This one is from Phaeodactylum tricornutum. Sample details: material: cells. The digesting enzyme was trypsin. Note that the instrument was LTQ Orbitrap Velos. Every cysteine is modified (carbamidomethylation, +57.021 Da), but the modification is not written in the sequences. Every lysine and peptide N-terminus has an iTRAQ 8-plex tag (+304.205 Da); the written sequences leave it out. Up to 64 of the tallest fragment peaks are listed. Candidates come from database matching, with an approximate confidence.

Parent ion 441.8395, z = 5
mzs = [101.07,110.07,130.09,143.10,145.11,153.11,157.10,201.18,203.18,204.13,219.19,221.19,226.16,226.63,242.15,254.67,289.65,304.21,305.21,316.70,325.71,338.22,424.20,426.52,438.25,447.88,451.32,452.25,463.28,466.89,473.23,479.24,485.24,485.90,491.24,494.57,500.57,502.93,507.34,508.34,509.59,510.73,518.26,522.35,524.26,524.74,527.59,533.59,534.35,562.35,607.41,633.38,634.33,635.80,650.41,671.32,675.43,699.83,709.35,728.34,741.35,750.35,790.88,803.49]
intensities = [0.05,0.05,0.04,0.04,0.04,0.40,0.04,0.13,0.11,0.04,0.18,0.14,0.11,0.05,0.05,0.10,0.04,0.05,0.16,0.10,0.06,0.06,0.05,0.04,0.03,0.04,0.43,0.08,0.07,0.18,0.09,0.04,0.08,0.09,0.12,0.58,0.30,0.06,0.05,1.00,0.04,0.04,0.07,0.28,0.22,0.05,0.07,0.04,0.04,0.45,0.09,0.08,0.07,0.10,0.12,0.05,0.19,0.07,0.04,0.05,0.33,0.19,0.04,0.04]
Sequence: M[Oxidation]CGVDHIHAGTVVGK
How sure: very strong, 99%
PTMs: oxidation on M1
Explained intensity: 43%
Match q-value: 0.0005
Residues the ladder does not order: C2-H6, I7-H8
Peak annotations:
m/z 110.07: imm(H)
m/z 157.10: int GV
m/z 226.16: y1^2
m/z 254.67: y2^2
m/z 304.21: y3^2
m/z 305.21: whole tag
m/z 424.20: b8^3
m/z 447.88: b9^3
m/z 451.32: y1
m/z 452.25: b1
m/z 466.89: b10^3
m/z 500.57: b11^3
m/z 508.34: y2
m/z 510.73: b6^2
m/z 533.59: b12^3
m/z 607.41: y3
m/z 635.80: b8^2
m/z 671.32: b9^2
m/z 699.83: b10^2
m/z 741.35: b11-H2O^2
m/z 750.35: b11^2
m/z 790.88: b12-H2O^2